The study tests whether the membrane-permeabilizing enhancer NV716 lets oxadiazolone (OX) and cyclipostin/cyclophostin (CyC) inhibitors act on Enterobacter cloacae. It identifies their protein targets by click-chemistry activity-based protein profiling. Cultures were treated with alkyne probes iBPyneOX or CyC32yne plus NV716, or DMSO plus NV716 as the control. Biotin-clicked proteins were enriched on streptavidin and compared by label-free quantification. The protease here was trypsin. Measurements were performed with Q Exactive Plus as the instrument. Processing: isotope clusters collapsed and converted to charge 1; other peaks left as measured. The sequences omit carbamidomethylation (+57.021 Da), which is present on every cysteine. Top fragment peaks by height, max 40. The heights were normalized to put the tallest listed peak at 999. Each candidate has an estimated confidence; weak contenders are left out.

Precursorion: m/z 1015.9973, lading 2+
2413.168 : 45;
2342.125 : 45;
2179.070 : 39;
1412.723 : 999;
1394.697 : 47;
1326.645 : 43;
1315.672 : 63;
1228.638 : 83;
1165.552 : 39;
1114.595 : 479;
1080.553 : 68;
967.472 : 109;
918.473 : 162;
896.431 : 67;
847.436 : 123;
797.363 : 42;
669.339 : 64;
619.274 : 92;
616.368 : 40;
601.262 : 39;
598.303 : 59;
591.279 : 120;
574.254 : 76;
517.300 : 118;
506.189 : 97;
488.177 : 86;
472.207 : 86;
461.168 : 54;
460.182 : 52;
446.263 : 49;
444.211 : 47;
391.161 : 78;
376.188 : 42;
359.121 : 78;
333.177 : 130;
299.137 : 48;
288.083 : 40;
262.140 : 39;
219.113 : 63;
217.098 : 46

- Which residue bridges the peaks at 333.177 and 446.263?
  The gap comes to 113.086. The residue that fits is leucine or isoleucine (L/I), residue mass 113.084.

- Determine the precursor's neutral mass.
  Computed: 2029.980 Da. Method: (m/z − 1.00728) × 2.

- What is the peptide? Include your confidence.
  - FAGDDLPSNPVACAVAIADK (99%)

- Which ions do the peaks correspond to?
  219.113 is b2 | 262.140 is y2 | 288.083 is internal-GDD | 299.137 is internal-PSN | 333.177 is y3 | 359.121 is internal-AGDD | 391.161 is b4 | 446.263 is y4 | 488.177 is b5-H2O | 506.189 is b5 | 517.300 is y5 | 591.279 is a6 | 598.303 is internal-PVACAV | 601.262 is b6-H2O | 616.368 is y6 | 619.274 is b6 | 847.436 is y8 | 918.473 is y9 | 1114.595 is y11 | 1228.638 is y12 | 1315.672 is y13 | 1412.723 is y14

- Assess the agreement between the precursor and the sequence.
  Expected m/z 1015.9962; deviation +1.1 ppm.

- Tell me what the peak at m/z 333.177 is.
  It is y3 at m/z 333.177: the last 3 residues (ADK), charge 1+.

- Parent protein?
  Glycine--tRNA ligase beta subunit (glyS, A0ABD0BSS2), residues 438 to 457.

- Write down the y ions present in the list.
  y2, y3, y4, y5, y6, y8, y9, y11, y12, y13 and y14.